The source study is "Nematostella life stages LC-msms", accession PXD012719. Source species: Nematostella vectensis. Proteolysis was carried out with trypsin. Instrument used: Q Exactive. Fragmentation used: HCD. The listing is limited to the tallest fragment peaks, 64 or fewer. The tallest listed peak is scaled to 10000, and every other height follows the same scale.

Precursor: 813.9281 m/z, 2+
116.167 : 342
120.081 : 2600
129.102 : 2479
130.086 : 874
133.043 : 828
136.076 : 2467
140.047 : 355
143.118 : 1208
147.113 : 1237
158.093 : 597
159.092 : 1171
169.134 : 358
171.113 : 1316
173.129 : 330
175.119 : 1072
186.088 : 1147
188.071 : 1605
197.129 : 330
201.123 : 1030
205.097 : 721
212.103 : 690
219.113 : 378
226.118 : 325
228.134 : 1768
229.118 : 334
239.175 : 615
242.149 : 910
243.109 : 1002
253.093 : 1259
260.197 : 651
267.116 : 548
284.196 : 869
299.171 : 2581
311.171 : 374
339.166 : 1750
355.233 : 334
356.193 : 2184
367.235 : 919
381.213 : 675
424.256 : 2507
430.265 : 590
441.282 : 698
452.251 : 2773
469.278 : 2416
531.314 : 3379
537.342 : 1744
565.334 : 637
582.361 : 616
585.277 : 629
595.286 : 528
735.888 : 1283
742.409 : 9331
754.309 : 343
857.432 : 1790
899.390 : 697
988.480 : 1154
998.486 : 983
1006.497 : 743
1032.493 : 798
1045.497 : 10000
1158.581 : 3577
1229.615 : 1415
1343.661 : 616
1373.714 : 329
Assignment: GLLNAIGMDPNPSSIK
Confidence: 99%
Alternatives: nothing close
Calculated mass: 1625.8447 Da; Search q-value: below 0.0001; From protein: Diphosphomevalonate decarboxylase (NEMVEDRAFT_v1g118942, A7SHV3); Taxon: Nematostella vectensis; Measured neutral mass: 1625.842 Da
Ions assigned: 1045.497 is y10; 742.409 is y7; 1158.581 is y11; 531.314 is y5; 452.251 is b5-NH3; 299.171 is internal LNA; 129.102 is y1-H2O; 469.278 is b5; 356.193 is internal NAIG; 857.432 is y8; 228.134 is internal LN; 1229.615 is y12; 171.113 is b2; 147.113 is y1; 143.118 is a2; 988.480 is y9; 186.088 is internal NA; 201.123 is internal SI; 242.149 is internal AIG; 130.086 is y1-NH3; 284.196 is b3; 441.282 is a5; 212.103 is internal PN; 381.213 is b4-NH3; 260.197 is y2; 565.334 is b6-NH3; 582.361 is b6; 1343.661 is y13; 158.093 is internal NA-CO; 173.129 is internal SI-CO